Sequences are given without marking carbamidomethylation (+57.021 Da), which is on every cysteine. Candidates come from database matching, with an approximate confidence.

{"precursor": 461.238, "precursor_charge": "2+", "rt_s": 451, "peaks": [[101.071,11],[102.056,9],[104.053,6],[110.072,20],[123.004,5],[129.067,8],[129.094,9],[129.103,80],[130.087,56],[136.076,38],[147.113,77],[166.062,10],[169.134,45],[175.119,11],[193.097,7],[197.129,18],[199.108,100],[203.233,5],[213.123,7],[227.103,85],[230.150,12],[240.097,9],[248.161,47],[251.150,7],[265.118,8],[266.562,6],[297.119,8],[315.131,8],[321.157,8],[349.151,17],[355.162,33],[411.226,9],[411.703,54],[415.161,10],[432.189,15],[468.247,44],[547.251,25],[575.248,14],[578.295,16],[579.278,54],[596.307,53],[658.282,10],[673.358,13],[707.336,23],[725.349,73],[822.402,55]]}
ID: VPEQGYTK
Confidence in the match: almost certain
Not ruled out: none found
Modifications: none; Molecular formula: C41H64N10O14; Order not fixed by the main ion series: none
Assigned peaks:
  147.113 y1+
  248.161 y2+
  411.226 y3+
  468.247 y4+
  596.307 y5+
  725.349 y6+
  822.402 y7+
  411.703 y7++
  197.129 b2+
  129.103 y1-H2O+
  130.087 y1-NH3+
  230.150 y2-H2O+
  578.295 y5-H2O+
  579.278 y5-NH3+
  707.336 y6-H2O+
  169.134 a2+
  199.108 internal PE-CO
  227.103 internal PE
  265.118 internal YT
  297.119 internal EQG-H2O
  315.131 internal EQG
  349.151 internal QGY
  355.162 internal PEQ
  575.248 internal PEQGY
  101.071 imm Q
  102.056 imm E
  136.076 imm Y

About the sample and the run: Digestion: trypsin. Instrument: Q Exactive Plus, HCD.